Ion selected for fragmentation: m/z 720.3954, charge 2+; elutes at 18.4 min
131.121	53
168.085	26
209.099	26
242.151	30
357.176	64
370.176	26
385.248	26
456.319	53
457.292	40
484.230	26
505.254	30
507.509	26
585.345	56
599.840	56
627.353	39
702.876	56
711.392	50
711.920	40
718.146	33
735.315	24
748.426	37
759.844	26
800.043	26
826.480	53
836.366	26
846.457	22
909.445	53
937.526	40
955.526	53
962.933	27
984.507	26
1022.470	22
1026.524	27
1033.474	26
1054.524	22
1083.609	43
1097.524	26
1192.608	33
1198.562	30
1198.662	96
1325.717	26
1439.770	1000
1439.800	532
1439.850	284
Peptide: LQDKEQLEAPIR
Match confidence: very strong
Monoisotopic mass: 1438.7780 Da
Error: -1.2 ppm
Matched intensity: 31%
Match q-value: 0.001
Stretches of unproven order: L1-Q2, Q6-L7, A9-R12
Annotated peaks: 585.345 = y5; 826.480 = y7; 955.526 = y8; 1083.609 = y9; 1198.662 = y10; 242.151 = b2; 357.176 = b3; 984.507 = b8; 937.526 = y8-H2O; 711.392 = precursor-H2O++; 1439.800 = precursor

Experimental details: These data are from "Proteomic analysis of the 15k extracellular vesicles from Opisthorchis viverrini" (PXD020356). The sample was obtained from Opisthorchis viverrini. Recorded for this sample: material: extracellular vesicles pelleting at 15,000 g (microvesicles); extract: EV cargo (luminal) proteins. Proteolytic enzyme: trypsin. The mass spectrometer was TripleTOF 6600.